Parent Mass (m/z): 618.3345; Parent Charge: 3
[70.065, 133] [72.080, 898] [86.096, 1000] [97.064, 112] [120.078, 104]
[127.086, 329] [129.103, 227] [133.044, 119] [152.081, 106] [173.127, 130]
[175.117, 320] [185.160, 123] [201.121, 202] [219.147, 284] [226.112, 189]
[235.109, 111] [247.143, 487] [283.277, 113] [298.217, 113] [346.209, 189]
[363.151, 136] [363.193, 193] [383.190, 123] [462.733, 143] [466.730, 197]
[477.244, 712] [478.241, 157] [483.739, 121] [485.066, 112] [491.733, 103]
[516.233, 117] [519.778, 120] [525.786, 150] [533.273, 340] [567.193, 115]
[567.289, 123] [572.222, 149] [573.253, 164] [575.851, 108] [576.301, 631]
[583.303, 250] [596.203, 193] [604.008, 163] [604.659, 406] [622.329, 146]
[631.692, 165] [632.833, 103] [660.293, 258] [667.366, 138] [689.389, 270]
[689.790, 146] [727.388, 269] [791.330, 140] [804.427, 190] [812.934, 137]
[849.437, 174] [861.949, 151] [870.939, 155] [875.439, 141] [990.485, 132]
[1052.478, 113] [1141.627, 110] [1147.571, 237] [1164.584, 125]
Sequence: IDK[Carbamyl]SQVHDVVLVGGSTR (confidence 85%)
Modified residues: carbamylation on K3 | Bonds covered: 9 of 16 | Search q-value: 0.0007 | Precursor neutral mass: 1851.982 Da | Residues the ladder does not order: I1-D2, S4-D8, S15-T16
Peak identities: 175.117 (y1) | 363.193 (y3) | 477.244 (y5) | 576.301 (y6) | 689.389 (y7) | 727.388 (y14++) | 812.934 (y15++) | 483.739 (b8++) | 533.273 (b9++) | 1164.584 (b10) | 804.427 (y15-NH3++) | 861.949 (y16-NH3++) | 383.190 (b3-NH3) | 1147.571 (b10-NH3) | 201.121 (a2) | 72.080 (immonium V) | 86.096 (immonium L/I)

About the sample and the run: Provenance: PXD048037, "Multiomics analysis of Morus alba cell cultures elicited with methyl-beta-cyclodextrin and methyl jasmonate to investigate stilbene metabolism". Sample from Morus alba. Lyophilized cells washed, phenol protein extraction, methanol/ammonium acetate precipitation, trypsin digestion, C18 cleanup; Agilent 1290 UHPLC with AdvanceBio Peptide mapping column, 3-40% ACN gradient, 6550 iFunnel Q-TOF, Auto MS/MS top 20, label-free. Conditions of this sample: material: suspension culture cells; extract: total protein, phenol extraction, tryptic digest. The proteins were cleaved with trypsin. MS/MS on 6550 iFunnel Q-TOF LC/MS, fragmentation by CID.